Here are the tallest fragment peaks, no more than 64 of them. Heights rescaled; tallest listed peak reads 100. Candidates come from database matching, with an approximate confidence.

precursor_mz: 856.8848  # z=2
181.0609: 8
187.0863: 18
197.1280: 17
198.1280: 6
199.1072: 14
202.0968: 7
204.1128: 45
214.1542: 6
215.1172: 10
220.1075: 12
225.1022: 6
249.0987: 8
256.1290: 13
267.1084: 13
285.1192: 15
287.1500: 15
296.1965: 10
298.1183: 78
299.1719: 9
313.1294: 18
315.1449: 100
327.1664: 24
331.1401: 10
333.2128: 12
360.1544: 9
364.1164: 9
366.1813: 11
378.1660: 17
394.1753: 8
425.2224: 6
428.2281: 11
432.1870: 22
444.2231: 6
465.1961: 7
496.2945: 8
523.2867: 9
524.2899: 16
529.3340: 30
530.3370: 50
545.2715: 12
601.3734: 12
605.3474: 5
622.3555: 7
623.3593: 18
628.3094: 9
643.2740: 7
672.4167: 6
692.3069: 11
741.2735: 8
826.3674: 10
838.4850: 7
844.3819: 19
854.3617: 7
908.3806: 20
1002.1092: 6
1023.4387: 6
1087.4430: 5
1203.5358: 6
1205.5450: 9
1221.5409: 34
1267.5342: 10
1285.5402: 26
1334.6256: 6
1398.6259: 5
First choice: WQLPTYSEM[Dioxidation]LFEH (confidence 85%)
Mods: dioxidation on M9 | Formula: C79H109N17O24S | Mass error: -0.1 ppm | Explained intensity: 34% | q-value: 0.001 | From protein: Glutamine synthetase (glnA, Q8KCK4) | Protein positions: 702-714 | Protein's organism: Chlorobaculum tepidum | Observed mass: 1711.755 Da
Marked peaks:
181.0609: 8 "unknown"
187.0863: 18 "unknown"
197.1280: 17 "unknown"
198.1280: 6 "unknown"
199.1072: 14 "unknown"
202.0968: 7 "unknown"
204.1128: 45 "unknown"
214.1542: 6 "unknown"
215.1172: 10 "unknown"
220.1075: 12 "unknown"
225.1022: 6 "unknown"
249.0987: 8 "unknown"
256.1290: 13 "unknown"
267.1084: 13 "y2-H2O"
285.1192: 15 "y2"
287.1500: 15 "a2"
296.1965: 10 "unknown"
298.1183: 78 "b2-NH3"
299.1719: 9 "unknown"
313.1294: 18 "unknown"
315.1449: 100 "b2"
327.1664: 24 "unknown"
331.1401: 10 "unknown"
333.2128: 12 "unknown"
360.1544: 9 "unknown"
364.1164: 9 "unknown"
366.1813: 11 "unknown"
378.1660: 17 "unknown"
394.1753: 8 "unknown"
425.2224: 6 "unknown"
428.2281: 11 "b3"
432.1870: 22 "y3"
444.2231: 6 "unknown"
465.1961: 7 "unknown"
496.2945: 8 "unknown"
523.2867: 9 "unknown"
524.2899: 16 "unknown"
529.3340: 30 "unknown"
530.3370: 50 "unknown"
545.2715: 12 "y4"
601.3734: 12 "unknown"
605.3474: 5 "unknown"
622.3555: 7 "unknown"
623.3593: 18 "unknown"
628.3094: 9 "unknown"
643.2740: 7 "y10 2+"
672.4167: 6 "unknown"
692.3069: 11 "unknown"
741.2735: 8 "internal PTYSEM[Dioxidation]"
826.3674: 10 "unknown"
838.4850: 7 "unknown"
844.3819: 19 "unknown"
854.3617: 7 "unknown"
908.3806: 20 "unknown"
1002.1092: 6 "unknown"
1023.4387: 6 "unknown"
1087.4430: 5 "y8"
1203.5358: 6 "unknown"
1205.5450: 9 "unknown"
1221.5409: 34 "unknown"
1267.5342: 10 "y10-H2O"
1285.5402: 26 "y10"
1334.6256: 6 "unknown"
1398.6259: 5 "y11"

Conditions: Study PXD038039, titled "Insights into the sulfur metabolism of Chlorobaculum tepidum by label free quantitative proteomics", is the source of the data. This one is from Chlorobaculum tepidum TLS. Experimental condition: material: whole cell lysate; time: 40 hours post incubation. Protease used: trypsin. Which fragmentation method? HCD.